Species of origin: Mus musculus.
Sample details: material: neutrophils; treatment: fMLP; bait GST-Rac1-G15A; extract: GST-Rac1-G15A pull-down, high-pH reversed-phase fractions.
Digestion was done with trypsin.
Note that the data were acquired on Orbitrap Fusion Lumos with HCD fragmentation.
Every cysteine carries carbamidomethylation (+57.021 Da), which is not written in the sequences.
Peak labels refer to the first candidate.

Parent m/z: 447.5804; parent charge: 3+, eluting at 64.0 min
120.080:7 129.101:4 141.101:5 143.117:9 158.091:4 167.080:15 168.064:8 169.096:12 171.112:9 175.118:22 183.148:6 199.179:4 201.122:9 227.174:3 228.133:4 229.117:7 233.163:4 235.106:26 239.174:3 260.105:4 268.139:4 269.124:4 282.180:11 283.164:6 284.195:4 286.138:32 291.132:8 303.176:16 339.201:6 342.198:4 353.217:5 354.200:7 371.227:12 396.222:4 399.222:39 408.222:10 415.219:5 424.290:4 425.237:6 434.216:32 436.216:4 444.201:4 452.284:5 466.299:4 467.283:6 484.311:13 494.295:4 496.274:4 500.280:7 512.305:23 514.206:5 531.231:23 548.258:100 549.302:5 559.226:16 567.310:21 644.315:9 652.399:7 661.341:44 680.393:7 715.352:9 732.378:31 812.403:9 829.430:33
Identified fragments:
175.118  y(1)
303.176  y(2)
434.216  y(3)
548.258  y(4)
661.341  y(5)
732.378  y(6)
829.430  y(7)
415.219  y(7)^2
171.112  b(2)
284.195  b(3)
399.222  b(4)
512.305  b(5)
680.393  b(7)
158.091  y(1)-NH3
531.231  y(4)-NH3
644.315  y(5)-NH3
715.352  y(6)-NH3
812.403  y(7)-NH3
494.295  b(5)-H2O
143.117  a(2)
371.227  a(4)
484.311  a(5)
652.399  a(7)
141.101  int PA-CO
169.096  int PA
201.122  int LD-CO
228.133  int LN
229.117  int LD
260.105  int MQ
282.180  int LPA
286.138  int GLD
342.198  int LDL
396.222  int PALN
Call: IGLDLPALNMQR
How sure: almost certain
Chemical formula: C58H101N17O17S
Matched intensity: 72%
Cleavages seen: 10 of 11
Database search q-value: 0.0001
Source protein: Myeloperoxidase (Mpo, P11247)
Location: 553-564
Organism: Mus musculus
Measured neutral mass: 1339.719 Da
Order taken from the database: I1-G2